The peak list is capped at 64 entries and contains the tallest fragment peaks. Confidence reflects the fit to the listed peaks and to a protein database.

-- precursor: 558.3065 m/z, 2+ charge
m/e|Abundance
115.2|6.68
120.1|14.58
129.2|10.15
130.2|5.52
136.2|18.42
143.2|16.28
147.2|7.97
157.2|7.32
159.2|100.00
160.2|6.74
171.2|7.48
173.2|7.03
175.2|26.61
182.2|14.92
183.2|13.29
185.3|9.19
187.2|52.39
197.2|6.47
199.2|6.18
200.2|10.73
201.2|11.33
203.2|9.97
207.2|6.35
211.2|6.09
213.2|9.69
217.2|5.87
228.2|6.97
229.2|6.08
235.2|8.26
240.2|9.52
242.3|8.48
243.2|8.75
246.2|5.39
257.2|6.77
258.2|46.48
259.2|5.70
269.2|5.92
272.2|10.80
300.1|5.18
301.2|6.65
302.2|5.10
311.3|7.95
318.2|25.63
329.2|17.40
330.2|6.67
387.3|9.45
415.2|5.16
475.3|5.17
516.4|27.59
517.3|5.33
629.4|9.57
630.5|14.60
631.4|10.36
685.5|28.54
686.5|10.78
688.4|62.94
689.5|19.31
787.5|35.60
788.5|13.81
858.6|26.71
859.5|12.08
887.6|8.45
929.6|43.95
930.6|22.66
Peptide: SVAAVGDELVR, almost certain, 99%
Molecular formula: C47H82N14O17
Precursor error: +0.2 ppm
Cleavages seen: 8 of 10
Precursor neutral mass: 1114.598 Da
Specificity: one end was not made by the enzyme
Labelled peaks: 159.2 [a2], 688.4 [y6], 187.2 [b2], 258.2 [b3], 929.6 [y9], 787.5 [y7], 516.4 [y4], 858.6 [y8], 175.2 [y1], 930.6 [y9 M+1], 689.5 [y6 M+1], 329.2 [b4], 788.5 [y7 M+1], 859.5 [y8 M+1], 631.4 [y5], 240.2 [b3-H2O], 387.3 [y3], 311.3 [b4-H2O], 157.2 [y1-H2O], 257.2 [y2-NH3], 301.2 [a4], 517.3 [y4 M+1]

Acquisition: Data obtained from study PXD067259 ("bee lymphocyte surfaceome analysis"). Organism(s): Apis mellifera. Sample details: material: hemocytes; extract: cell-surface tryptic shaving peptides. Proteins were digested with trypsin. MS/MS on Orbitrap Exploris 240, fragmentation by HCD. MS2 resolution: low (0.5 m/z tolerance).